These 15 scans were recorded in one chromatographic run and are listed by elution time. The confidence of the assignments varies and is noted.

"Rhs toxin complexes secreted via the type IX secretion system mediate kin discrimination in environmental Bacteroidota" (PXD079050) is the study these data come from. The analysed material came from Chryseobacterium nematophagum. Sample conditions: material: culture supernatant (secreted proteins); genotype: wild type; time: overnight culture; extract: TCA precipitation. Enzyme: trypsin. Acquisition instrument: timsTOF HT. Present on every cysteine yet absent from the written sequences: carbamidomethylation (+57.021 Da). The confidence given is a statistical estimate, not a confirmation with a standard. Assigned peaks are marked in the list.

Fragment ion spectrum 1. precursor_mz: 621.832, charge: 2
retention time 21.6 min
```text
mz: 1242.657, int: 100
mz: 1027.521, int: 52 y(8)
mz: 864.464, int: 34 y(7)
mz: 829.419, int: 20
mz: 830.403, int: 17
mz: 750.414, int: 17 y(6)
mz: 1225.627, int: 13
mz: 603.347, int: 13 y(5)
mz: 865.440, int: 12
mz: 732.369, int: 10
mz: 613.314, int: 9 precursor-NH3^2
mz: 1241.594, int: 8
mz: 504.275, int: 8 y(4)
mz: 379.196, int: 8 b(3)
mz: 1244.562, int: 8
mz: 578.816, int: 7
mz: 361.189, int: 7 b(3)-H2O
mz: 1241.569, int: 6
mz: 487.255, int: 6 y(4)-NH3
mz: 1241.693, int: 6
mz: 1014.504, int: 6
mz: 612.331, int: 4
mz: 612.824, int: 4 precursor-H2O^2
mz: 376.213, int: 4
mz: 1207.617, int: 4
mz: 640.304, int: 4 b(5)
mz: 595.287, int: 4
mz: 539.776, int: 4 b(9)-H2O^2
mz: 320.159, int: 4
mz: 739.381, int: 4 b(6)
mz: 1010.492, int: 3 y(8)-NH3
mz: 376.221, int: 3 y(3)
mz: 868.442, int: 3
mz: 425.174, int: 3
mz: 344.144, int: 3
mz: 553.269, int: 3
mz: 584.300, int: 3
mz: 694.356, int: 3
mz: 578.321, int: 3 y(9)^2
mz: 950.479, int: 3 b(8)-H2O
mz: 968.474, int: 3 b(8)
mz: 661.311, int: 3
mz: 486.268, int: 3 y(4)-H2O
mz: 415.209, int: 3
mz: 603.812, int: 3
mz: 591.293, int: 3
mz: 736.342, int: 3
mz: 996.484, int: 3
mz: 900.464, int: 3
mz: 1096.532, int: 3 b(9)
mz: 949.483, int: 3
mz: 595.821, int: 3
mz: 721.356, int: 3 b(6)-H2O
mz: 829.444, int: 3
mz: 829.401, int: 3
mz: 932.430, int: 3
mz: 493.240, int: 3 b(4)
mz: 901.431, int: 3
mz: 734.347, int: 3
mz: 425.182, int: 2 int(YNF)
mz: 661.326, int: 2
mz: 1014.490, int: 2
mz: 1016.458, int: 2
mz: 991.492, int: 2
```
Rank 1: SKYNFVQTQK - very high

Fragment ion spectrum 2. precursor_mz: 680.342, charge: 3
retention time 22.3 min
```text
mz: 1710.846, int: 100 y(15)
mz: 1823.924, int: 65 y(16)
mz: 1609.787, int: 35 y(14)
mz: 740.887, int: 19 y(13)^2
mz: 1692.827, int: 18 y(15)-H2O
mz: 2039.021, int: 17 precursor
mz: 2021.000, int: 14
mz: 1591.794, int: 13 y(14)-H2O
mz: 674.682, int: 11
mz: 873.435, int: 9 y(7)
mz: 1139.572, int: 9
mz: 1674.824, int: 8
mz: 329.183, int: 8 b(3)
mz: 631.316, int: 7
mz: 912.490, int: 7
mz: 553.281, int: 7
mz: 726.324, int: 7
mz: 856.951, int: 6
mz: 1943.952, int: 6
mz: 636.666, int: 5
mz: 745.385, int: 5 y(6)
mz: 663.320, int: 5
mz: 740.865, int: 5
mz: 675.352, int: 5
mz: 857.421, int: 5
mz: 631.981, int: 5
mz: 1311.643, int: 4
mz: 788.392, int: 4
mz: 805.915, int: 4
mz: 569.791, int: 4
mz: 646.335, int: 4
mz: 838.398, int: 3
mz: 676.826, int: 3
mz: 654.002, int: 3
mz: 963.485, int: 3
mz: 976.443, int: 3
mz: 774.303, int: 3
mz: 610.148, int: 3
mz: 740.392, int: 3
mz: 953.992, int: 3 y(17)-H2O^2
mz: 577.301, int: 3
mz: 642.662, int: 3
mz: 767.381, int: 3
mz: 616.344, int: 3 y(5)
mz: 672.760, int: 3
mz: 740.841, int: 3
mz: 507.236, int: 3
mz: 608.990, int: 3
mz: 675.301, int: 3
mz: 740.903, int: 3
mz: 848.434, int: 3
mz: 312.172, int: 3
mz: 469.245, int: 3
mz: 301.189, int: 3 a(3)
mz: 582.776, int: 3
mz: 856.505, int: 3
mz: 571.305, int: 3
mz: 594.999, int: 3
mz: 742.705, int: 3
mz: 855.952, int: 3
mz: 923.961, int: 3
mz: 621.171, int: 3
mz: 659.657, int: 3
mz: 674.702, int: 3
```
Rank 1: NTITEGIGDHKQENNQIK - high

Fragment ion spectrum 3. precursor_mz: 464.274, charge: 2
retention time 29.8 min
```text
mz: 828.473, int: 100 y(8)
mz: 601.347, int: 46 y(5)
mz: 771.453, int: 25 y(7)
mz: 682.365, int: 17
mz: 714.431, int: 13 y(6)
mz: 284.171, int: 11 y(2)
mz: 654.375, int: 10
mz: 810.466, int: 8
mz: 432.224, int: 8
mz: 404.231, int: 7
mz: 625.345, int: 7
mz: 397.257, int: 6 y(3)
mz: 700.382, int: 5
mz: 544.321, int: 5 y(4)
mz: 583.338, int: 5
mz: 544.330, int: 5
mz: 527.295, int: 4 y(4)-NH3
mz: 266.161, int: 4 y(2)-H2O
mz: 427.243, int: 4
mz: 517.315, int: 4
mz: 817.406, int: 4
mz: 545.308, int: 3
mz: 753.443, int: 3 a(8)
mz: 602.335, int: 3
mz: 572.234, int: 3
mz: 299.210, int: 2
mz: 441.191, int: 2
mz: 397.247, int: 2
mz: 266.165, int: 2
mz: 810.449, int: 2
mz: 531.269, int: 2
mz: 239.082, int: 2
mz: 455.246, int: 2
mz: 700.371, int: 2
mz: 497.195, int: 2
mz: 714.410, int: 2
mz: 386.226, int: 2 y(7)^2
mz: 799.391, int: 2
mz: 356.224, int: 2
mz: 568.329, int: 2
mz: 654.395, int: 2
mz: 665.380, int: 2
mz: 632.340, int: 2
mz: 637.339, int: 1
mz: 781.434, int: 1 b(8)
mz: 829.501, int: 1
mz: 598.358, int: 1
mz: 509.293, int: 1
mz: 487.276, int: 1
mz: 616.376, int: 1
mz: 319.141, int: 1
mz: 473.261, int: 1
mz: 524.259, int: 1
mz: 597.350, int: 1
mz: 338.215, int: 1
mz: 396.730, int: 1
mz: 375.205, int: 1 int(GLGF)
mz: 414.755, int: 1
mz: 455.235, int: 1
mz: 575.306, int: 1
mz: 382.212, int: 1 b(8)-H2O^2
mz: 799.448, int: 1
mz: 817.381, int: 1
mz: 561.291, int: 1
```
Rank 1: VGGLGFIHK - very high

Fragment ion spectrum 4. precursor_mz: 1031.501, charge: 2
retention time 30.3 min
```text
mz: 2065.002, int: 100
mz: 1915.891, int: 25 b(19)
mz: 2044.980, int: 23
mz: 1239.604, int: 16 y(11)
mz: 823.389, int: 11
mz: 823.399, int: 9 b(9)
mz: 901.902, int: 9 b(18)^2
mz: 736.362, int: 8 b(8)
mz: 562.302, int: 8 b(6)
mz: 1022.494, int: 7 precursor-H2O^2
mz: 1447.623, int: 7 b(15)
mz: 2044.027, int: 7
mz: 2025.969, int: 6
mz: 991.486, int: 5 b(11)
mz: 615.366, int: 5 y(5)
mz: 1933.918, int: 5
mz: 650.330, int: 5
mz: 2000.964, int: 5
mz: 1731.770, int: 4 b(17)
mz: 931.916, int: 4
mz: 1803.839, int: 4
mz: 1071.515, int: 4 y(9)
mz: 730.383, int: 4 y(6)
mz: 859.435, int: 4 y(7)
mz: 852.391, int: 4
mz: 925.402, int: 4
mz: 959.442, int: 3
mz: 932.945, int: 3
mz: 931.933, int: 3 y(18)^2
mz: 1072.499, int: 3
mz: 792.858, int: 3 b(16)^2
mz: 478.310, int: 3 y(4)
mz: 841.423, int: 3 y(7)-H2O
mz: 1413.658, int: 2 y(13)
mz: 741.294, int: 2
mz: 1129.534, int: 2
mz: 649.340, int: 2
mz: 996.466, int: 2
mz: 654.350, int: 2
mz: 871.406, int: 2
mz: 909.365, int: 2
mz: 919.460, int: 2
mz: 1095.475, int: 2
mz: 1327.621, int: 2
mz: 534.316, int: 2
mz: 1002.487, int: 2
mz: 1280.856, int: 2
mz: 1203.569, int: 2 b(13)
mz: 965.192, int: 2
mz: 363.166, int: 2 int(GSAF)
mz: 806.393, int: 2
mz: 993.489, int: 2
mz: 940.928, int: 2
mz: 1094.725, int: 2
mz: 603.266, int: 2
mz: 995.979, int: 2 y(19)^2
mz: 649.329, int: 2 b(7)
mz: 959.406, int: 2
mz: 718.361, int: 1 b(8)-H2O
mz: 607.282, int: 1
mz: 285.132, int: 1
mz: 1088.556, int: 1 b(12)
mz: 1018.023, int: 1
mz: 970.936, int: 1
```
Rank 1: AKGSAFSSSPAPDEDHFAIK - very high

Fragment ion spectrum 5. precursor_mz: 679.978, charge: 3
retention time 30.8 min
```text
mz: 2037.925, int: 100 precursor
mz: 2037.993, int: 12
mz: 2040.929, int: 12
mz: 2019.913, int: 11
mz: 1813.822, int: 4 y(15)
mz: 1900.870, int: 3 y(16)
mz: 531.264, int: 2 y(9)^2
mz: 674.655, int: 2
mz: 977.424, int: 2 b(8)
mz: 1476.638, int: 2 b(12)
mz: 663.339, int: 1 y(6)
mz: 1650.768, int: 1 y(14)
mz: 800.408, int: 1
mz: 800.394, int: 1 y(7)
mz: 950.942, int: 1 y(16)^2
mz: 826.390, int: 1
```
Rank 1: HSYNVFNDFNHTSQATR - high

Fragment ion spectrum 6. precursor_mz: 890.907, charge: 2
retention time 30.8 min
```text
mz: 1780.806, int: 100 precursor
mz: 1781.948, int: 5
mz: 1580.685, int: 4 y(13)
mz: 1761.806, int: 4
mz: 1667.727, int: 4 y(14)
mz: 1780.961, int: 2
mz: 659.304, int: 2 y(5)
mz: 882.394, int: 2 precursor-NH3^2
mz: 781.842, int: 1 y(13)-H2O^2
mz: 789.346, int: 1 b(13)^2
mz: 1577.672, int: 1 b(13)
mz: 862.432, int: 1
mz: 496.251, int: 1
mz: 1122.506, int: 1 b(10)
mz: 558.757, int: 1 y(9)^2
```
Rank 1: ISFTSEADRDYYEGK - high

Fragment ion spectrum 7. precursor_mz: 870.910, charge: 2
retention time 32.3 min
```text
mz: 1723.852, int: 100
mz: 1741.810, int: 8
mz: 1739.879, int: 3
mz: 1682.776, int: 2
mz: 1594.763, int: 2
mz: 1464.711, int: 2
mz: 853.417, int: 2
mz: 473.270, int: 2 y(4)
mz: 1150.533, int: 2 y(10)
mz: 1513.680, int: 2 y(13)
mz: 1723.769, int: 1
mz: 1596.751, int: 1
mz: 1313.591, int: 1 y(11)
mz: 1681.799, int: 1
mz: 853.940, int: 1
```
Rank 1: NIEAYNEESFAPQTK - high

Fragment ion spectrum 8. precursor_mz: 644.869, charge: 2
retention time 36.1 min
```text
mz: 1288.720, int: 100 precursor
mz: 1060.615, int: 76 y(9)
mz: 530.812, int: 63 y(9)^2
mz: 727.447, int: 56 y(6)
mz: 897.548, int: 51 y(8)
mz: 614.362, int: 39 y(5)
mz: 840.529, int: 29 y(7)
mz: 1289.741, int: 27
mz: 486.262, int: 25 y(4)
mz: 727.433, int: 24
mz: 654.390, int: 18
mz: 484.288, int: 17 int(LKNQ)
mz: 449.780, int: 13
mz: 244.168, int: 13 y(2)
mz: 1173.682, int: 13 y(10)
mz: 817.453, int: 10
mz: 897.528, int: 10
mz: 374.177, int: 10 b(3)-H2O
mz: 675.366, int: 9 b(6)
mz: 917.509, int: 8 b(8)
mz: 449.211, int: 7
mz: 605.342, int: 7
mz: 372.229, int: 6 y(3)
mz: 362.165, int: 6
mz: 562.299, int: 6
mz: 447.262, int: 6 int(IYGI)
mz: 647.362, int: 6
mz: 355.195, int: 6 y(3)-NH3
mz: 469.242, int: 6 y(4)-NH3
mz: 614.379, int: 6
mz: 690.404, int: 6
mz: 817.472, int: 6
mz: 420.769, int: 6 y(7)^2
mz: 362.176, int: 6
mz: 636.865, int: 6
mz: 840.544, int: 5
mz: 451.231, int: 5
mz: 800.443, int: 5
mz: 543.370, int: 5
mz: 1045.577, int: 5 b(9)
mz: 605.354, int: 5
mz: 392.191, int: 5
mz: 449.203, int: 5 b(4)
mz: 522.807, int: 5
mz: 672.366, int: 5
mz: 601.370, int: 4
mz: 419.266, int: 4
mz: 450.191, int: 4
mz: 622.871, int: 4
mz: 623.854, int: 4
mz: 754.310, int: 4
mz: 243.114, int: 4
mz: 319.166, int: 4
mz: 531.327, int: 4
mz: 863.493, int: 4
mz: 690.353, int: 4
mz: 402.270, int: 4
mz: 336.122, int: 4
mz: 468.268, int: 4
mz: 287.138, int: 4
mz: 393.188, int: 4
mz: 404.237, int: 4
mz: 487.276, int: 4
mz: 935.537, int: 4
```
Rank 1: DIYGILKNQPK - very high

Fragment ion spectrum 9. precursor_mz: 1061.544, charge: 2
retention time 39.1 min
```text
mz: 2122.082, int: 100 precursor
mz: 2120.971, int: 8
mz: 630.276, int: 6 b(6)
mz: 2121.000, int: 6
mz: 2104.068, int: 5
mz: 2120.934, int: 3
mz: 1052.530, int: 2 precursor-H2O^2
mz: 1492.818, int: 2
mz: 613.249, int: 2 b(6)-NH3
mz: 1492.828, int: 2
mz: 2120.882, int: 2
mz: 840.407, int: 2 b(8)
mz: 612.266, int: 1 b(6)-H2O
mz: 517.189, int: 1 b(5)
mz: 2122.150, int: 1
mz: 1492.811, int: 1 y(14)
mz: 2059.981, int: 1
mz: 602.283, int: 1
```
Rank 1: EGESNIPISPTQINLASSHK - low

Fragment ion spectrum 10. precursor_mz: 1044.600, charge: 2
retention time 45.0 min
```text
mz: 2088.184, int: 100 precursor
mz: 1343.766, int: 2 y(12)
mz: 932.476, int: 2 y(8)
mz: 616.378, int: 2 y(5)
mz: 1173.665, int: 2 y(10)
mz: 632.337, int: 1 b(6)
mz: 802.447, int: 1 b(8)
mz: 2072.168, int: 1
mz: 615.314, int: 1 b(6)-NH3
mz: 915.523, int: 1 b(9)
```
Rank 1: LINGAYIGILKSNDQTIVR - high

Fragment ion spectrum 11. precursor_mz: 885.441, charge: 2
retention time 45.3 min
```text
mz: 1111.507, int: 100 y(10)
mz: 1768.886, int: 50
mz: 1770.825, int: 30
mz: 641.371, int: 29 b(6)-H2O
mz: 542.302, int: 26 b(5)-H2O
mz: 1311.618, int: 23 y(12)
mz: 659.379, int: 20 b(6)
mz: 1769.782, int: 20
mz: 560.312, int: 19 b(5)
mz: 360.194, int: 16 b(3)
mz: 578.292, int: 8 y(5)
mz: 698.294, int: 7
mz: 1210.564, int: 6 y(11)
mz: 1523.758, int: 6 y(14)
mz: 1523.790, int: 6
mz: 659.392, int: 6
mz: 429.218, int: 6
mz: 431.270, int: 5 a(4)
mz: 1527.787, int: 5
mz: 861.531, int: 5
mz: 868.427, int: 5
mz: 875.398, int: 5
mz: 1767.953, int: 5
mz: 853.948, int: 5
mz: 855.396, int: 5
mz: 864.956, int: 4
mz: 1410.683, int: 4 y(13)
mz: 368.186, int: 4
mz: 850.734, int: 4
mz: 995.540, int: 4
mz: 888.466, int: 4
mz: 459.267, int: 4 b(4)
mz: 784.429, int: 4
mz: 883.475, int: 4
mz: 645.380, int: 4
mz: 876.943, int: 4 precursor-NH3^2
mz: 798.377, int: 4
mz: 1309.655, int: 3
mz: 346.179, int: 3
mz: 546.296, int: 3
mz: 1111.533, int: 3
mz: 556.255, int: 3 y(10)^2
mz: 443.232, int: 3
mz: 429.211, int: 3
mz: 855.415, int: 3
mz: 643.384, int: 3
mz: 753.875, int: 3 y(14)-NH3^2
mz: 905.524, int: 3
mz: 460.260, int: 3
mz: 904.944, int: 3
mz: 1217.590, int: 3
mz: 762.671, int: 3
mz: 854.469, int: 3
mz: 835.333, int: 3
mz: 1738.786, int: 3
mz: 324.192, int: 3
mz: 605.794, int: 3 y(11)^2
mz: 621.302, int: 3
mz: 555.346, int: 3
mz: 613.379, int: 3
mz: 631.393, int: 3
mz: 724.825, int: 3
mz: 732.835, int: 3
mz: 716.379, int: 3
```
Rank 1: VM(+15.99)LVTVPYDGTSTWGK - high

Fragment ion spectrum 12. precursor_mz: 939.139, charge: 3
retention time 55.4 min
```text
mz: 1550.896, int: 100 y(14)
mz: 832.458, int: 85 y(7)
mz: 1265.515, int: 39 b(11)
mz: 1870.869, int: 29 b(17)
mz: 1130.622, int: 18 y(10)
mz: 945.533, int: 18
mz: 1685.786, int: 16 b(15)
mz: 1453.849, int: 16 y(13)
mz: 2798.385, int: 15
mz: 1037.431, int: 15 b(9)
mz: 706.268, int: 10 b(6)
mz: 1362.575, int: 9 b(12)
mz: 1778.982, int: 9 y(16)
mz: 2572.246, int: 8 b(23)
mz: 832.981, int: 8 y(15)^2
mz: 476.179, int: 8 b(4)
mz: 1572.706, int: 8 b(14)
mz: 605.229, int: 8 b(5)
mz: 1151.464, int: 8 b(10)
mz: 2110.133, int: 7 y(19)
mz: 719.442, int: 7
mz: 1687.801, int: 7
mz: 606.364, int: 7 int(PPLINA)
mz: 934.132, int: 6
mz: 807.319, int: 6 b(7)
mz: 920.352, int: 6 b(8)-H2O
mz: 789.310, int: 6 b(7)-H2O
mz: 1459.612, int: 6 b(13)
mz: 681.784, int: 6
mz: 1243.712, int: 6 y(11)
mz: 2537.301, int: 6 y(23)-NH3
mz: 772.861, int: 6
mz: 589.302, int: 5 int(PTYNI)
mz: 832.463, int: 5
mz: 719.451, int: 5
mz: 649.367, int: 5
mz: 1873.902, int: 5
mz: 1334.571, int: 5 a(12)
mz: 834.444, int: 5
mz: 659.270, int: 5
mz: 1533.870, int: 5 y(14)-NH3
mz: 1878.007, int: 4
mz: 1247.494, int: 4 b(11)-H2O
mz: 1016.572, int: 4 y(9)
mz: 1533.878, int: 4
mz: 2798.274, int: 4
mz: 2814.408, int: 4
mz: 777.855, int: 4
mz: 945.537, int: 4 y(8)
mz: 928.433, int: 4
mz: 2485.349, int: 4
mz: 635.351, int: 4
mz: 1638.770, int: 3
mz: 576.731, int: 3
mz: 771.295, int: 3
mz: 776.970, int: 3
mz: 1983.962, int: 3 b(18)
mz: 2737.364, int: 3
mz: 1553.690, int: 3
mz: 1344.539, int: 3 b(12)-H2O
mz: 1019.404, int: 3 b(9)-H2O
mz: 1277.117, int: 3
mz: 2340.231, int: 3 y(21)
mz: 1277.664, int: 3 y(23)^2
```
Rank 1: TCDVETTMVNNPPLINALPTYNIPK - very high

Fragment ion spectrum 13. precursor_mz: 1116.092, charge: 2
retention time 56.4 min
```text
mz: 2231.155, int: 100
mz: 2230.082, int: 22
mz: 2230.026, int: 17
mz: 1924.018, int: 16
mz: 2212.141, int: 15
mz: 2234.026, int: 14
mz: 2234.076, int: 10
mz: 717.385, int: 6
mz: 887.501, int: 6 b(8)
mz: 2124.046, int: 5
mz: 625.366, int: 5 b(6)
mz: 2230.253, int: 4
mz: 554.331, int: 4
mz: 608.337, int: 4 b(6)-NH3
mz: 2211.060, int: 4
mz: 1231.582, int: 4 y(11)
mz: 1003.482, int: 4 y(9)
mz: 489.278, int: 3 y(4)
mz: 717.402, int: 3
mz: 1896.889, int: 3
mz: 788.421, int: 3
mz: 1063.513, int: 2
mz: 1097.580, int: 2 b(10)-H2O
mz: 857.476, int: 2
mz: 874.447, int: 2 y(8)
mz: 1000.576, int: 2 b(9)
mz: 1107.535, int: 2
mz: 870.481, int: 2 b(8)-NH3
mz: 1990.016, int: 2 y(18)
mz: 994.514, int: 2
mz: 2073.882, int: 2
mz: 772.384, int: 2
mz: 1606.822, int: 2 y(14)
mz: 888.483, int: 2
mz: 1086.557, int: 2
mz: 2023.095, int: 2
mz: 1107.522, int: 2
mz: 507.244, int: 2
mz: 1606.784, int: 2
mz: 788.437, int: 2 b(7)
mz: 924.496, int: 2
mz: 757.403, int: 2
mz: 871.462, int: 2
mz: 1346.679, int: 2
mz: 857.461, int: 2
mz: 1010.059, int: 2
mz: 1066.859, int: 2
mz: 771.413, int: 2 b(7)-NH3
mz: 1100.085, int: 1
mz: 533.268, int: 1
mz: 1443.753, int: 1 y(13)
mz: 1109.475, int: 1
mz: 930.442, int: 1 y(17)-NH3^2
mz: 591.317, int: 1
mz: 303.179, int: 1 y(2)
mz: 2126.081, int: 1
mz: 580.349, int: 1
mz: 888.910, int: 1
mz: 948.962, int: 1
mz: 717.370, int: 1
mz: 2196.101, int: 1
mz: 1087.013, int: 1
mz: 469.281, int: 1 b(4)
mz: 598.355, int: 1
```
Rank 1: QLINGVYVIDIEDNGVSVQR - high

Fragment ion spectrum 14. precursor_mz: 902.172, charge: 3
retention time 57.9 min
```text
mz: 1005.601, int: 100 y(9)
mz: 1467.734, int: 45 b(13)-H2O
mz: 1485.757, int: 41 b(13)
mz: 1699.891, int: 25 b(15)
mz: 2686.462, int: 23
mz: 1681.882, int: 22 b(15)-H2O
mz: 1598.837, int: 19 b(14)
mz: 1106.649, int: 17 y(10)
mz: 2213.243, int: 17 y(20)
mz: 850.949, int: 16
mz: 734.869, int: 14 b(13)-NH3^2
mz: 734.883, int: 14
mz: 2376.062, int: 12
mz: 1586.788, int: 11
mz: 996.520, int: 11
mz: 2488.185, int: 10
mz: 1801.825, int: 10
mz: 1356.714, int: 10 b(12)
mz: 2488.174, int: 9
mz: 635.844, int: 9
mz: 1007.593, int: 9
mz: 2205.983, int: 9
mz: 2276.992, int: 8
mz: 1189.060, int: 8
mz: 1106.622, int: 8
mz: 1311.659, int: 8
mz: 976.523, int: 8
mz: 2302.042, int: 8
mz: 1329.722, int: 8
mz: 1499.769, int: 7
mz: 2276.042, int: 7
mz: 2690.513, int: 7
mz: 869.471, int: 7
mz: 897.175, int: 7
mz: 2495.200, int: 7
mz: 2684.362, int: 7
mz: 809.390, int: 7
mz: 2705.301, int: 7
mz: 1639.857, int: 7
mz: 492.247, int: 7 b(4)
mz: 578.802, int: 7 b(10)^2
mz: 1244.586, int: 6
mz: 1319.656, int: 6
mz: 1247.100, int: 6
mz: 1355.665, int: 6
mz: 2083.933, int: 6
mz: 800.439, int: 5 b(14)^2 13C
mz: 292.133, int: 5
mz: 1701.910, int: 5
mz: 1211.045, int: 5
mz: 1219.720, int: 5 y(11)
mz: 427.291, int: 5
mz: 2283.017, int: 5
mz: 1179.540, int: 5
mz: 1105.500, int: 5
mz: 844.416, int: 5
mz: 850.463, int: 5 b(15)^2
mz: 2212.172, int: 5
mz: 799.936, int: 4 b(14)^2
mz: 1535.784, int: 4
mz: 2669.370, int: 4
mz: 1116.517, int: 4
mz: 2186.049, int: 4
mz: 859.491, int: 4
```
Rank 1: SIYQPNKPIDISELTPGTYILTIK - high

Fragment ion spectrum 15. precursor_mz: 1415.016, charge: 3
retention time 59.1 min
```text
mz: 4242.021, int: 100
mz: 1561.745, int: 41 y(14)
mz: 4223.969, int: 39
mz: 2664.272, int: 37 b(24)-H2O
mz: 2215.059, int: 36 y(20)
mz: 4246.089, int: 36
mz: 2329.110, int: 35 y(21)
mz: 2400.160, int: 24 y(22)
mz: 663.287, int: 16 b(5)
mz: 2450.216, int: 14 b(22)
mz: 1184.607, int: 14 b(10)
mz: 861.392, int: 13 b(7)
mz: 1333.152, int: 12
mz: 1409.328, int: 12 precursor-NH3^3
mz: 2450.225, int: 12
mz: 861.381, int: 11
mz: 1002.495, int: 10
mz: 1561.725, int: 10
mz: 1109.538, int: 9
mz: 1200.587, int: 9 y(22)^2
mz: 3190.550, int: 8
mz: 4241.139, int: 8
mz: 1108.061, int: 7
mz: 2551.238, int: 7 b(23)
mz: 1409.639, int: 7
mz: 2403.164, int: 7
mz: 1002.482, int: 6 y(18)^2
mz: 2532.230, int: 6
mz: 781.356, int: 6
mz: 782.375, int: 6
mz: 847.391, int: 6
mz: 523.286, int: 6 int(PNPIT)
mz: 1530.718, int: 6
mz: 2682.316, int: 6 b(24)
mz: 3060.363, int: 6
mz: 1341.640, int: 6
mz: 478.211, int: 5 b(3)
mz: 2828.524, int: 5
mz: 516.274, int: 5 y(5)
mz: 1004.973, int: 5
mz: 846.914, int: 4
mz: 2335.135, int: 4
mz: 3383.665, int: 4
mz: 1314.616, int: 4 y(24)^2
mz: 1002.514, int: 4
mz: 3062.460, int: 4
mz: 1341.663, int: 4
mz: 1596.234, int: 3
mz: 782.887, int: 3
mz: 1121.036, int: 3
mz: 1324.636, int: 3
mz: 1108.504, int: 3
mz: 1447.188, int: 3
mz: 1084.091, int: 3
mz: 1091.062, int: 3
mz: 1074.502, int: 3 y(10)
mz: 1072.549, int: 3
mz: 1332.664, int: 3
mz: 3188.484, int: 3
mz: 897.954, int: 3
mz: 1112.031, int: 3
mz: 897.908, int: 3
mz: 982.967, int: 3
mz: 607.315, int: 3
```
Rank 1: YQWGQPTPLITQSDDIANPNPITMPLYNGNNSWNSPAK - high